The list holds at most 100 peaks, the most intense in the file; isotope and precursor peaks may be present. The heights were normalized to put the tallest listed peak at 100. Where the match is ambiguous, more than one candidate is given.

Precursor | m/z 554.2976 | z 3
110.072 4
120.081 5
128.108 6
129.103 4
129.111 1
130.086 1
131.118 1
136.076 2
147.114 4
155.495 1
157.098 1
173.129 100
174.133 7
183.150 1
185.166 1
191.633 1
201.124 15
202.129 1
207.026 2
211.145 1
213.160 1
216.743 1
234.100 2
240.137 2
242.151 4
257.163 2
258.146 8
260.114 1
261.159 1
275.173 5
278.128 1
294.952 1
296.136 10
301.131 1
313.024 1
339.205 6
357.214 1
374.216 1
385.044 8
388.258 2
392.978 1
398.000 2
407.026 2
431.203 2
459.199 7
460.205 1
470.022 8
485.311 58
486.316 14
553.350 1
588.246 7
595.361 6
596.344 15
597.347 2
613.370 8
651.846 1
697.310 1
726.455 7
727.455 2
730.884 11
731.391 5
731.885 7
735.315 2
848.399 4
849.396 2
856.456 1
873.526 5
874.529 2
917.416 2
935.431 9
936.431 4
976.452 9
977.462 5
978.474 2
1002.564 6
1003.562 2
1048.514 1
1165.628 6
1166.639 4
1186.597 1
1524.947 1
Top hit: SIGTHYEFLQPLQK
Assignment confidence: secure
Explained intensity: 79%
Cleavages seen: 12 of 13
From protein: Sterile alpha motif domain-containing protein 15 (SAMD15, Q9P1V8)
Residues: 471-484
Organism: Homo sapiens
Order not fixed by the main ion series: S1-I2
Peak annotations: 173.13 -> a_2; 485.31 -> y_4; 201.12 -> b_2; 596.34 -> y_5-NH3; 486.32 -> y_4 M+1; 730.88 -> y_12++; 296.14 -> internal-GTH; 935.43 -> b_8; 613.37 -> y_5; 258.15 -> b_3; 174.13 -> a_2 M+1; 459.20 -> internal-GTHY; 726.46 -> y_6; 339.21 -> internal-LQP; 1002.56 -> y_8; 1165.63 -> y_9; 275.17 -> y_2; 731.39 -> y_12++ M+1; 873.53 -> y_7; 120.08 -> Imm-F; 110.07 -> Imm-H; 936.43 -> b_8 M+1; 1166.64 -> y_9 M+1; 129.10 -> y_1-H2O; 242.15 -> internal-LQ; 147.11 -> y_1; 597.35 -> y_5-NH3 M+1; 257.16 -> y_2-H2O; 727.46 -> y_6 M+1; 1003.56 -> y_8 M+1; 240.14 -> b_3-H2O; 874.53 -> y_7 M+1; 136.08 -> Imm-Y; 917.42 -> b_8-H2O; 388.26 -> y_3; 261.16 -> internal-FL; 301.13 -> internal-HY; 1048.51 -> b_9; 651.85 -> y_10++; 183.15 -> internal-PL-CO; 130.09 -> y_1-NH3; 460.21 -> internal-GTHY M+1; 202.13 -> b_2 M+1; 211.15 -> internal-PL; 278.13 -> internal-GTH-H2O

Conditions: The material is from Homo sapiens. Precursors were fragmented using HCD.